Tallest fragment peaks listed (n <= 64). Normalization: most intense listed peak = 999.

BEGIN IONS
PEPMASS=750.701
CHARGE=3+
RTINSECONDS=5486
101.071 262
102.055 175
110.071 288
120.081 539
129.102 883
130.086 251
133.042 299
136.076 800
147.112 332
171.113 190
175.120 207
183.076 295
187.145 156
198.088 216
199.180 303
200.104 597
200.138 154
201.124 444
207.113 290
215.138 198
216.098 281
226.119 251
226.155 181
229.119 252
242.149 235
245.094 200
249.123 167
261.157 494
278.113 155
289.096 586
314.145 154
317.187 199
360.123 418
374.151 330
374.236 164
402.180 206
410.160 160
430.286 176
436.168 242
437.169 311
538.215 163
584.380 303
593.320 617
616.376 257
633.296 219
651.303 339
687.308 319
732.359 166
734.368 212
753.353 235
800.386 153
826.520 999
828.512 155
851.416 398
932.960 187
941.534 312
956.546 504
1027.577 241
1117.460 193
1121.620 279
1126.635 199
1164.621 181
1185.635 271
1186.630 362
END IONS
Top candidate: LGTNYSFSDTYSDKSPLLNK [90%]
Calculated mass: 2249.0852 Da
Bonds covered: 9 of 19
Order not fixed by the main ion series: L1-G2, T3-N4, S6-F7, S8-T10, Y11-S15, P16-L17
Labelled peaks:
147.112  y1 +K
261.157  y2 +N
374.236  y3 +L
584.380  y5 +PL
1164.621  y10
734.368  y13++ +SDT
851.416  y15++ +SF
932.960  y16++ +Y
171.113  b2 +LG
129.102  y1-H2O
130.086  y1-NH3
437.169  internal SFSD
120.081  F immonium
136.076  Y immonium

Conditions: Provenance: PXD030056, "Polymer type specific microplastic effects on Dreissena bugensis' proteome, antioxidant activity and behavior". Species of origin: Dreissena rostriformis bugensis. Recorded for this sample: material: digestive gland. Enzyme: trypsin. Source instrument: Q Exactive HF-X.